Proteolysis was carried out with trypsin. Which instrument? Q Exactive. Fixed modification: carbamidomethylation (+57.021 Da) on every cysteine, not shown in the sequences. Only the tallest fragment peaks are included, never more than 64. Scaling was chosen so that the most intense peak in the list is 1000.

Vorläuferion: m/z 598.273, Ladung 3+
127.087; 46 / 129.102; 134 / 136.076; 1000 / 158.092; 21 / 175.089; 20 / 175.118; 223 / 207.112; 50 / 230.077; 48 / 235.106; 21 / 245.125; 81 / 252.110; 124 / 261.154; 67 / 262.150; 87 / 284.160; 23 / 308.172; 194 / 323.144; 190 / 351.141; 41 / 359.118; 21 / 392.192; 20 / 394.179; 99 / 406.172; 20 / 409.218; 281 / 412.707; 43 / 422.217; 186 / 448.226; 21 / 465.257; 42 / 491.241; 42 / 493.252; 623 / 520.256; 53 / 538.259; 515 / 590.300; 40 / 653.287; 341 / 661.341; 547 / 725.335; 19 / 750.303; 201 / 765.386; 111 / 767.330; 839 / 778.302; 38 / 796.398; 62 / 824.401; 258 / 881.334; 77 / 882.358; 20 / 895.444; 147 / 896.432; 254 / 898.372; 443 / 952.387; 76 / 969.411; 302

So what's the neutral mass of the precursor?
1791.797 Da, where the mass equals 3 times (m/z − 1.00728).

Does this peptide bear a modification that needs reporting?
No modification to report.

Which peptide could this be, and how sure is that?
VAHNAPAYAMNDEFSR
Posterior probability: 0.99

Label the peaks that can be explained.
- imm Y, 136.076
- y1-NH3, 158.092
- y1, 175.118
- AY-CO internal, 207.112
- ND internal, 230.077
- AY internal, 235.106
- y2-NH3, 245.125
- HN internal, 252.110
- y2, 262.150
- b3, 308.172
- AHN internal, 323.144
- NDE internal, 359.118
- y3-NH3, 392.192
- y3, 409.218
- b8²⁺, 412.707
- b4, 422.217
- b9²⁺, 448.226
- a5, 465.257
- b5, 493.252
- y4-H2O, 520.256
- y4, 538.259
- b6, 590.300
- y5, 653.287
- b7, 661.341
- y6-NH3, 750.303
- y6, 767.330
- b8, 824.401
- y7-NH3, 881.334
- b9, 895.444
- y7, 898.372
- y8-NH3, 952.387
- y8, 969.411

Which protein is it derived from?
Vesicle-associated membrane protein 714 (VAMP714, Q9FMR5), residues 95 to 110; it is shared, with other genes numbering 1.

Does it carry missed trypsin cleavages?
The peptide contains none.

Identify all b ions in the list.
b3, b4, b5, b6, b7, b8 and b9.

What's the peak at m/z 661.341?
The peak at m/z 661.341 is the ion b7, which here means the first 7 residues (VAHNAPA), charge 1+.